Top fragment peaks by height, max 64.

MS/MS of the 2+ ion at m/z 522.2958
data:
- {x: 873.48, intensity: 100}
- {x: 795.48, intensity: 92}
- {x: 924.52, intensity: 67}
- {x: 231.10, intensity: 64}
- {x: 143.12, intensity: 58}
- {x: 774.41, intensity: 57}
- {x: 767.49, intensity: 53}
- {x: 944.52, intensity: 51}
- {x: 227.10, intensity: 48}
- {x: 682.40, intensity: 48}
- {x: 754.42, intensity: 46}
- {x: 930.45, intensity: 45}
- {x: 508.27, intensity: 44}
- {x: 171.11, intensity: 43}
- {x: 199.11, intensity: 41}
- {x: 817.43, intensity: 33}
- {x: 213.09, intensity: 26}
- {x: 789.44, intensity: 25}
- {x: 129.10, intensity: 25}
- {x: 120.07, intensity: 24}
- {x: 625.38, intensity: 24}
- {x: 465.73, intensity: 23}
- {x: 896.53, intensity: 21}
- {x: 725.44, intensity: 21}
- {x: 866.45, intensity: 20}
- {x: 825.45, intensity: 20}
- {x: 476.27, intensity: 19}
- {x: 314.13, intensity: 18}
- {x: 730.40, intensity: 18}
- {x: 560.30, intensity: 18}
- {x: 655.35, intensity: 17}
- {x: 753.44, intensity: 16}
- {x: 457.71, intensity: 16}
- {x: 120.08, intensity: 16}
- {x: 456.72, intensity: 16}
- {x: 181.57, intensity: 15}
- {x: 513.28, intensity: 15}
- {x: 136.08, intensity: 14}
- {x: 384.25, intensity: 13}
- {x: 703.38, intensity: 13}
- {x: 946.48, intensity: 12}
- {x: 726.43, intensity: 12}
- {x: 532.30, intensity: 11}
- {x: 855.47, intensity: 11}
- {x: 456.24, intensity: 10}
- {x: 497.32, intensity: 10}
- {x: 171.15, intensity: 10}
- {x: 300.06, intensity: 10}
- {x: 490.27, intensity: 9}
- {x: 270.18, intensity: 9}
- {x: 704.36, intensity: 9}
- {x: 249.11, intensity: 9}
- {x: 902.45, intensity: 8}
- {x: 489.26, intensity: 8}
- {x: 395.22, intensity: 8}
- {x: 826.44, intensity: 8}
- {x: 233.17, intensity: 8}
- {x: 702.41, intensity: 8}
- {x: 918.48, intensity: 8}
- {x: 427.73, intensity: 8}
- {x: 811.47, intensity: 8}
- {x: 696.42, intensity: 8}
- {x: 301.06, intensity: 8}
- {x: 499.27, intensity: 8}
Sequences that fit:
* VAVARAGGIET [99%]
Modifications: none | Formula: C44H78N14O15 | Calculated monoisotopic mass: 1042.5771 Da | Explained intensity: 48% | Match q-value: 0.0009 | Protein match: Heat shock 70 kDa protein 4 (HSPA4, P34932) | Neutral mass: 1042.577 Da | Cleavage: one end was not made by the enzyme
Peak identities:
- 120.07: y1
- 249.11: y2
- 703.38: y7
- 774.41: y8
- 873.48: y9
- 944.52: y10
- 171.11: b2
- 270.18: b3
- 497.32: b5
- 625.38: b7
- 682.40: b8
- 795.48: b9
- 924.52: b10
- 231.10: y2-H2O
- 855.47: y9-H2O
- 143.12: a2
- 767.49: a9
- 896.53: a10

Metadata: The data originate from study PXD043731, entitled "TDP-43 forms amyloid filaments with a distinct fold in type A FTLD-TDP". Organism(s): Homo sapiens. Proteins were subjected to digestion with chymotrypsin. Instrument used: Orbitrap Eclipse. Fragmentation used: HCD.